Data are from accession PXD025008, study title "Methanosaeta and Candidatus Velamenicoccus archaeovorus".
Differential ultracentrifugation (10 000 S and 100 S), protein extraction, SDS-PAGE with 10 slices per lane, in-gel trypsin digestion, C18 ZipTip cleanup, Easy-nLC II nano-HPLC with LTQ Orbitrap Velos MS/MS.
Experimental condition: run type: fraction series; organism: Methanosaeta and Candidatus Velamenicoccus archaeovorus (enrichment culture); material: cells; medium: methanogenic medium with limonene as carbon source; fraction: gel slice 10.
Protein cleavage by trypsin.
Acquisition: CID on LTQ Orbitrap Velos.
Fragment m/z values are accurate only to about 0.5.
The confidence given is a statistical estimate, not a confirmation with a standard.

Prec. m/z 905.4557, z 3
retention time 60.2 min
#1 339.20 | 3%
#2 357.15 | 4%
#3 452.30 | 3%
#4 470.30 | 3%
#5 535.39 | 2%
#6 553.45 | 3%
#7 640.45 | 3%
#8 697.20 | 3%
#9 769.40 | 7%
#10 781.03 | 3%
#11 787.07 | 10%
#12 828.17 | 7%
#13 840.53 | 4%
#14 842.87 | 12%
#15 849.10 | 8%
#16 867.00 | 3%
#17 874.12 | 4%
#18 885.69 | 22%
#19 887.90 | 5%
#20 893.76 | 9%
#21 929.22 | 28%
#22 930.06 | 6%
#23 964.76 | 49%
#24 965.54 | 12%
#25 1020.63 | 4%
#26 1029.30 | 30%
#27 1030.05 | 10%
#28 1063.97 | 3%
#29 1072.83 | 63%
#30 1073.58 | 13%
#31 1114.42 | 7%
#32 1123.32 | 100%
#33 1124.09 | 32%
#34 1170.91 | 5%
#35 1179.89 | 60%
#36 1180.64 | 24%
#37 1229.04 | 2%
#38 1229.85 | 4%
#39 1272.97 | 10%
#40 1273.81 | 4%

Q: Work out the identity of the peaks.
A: 452.30 b5-H2O, 470.30 b5, 697.20 y13²⁺, 828.17 y15²⁺, 840.53 b9-H2O, 842.87 y24-H2O³⁺, 849.10 y24³⁺, 885.69 y16²⁺, 929.22 y17²⁺, 964.76 y18²⁺, 1029.30 y19²⁺, 1072.83 y20²⁺ or b21²⁺, 1123.32 y21²⁺, 1179.89 y22²⁺ or b23²⁺, 1229.04 y23²⁺, 1272.97 y24²⁺

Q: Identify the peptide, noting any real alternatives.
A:
1) VASVITSEASDFDIGIEGHTDNVPIK (99%)

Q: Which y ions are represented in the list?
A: y13, y15, y16, y17, y18, y19, y21, y23 and y24.